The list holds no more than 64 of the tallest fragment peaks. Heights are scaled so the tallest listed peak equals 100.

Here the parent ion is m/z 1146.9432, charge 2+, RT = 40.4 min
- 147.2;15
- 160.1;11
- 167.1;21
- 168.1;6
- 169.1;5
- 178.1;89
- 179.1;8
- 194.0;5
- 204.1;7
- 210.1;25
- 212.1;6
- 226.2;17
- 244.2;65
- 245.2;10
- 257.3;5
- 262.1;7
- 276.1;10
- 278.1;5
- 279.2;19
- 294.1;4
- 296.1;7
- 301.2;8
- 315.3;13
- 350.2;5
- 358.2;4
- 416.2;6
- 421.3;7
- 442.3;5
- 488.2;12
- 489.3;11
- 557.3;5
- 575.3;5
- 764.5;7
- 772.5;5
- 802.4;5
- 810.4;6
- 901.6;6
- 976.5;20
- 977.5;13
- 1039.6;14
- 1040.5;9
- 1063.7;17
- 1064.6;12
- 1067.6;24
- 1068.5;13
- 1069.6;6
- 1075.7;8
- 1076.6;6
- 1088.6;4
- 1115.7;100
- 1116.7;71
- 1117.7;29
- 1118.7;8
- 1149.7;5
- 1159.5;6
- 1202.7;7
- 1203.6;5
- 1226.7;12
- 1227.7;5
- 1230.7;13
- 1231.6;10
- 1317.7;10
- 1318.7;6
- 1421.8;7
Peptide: AAYDYC[Carbamidomethyl]EH[Carbamidomethyl]YSPDC[Carbamidomethyl]DSSAPK (0.55); or AAYDYC[Carbamidomethyl]E[Carbamidomethyl]HYSPDC[Carbamidomethyl]DSSAPK (0.15)
These differ only in where the modification sits.
Observed mass: 2291.872 Da
Peak annotations (first sequence): 147.2 [y1]; 226.2 [y2-H2O]; 244.2 [y2]; 315.3 [y3]; 421.3 [b4]; 764.5 [y7]; 976.5 [y9]; 977.5 [y9 isotope]; 1039.6 [a8]; 1063.7 [y10]; 1064.6 [y10 isotope]; 1067.6 [b8]; 1068.5 [b8 isotope]; 1202.7 [a9]; 1226.7 [y11]; 1227.7 [y11 isotope]; 1230.7 [b9]; 1231.6 [b9 isotope]; 1317.7 [b10]; 1318.7 [b10 isotope]

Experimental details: Proteins were cut into peptides with trypsin. How were the ions fragmented? By HCD. Fragment tolerance: 0.5 m/z.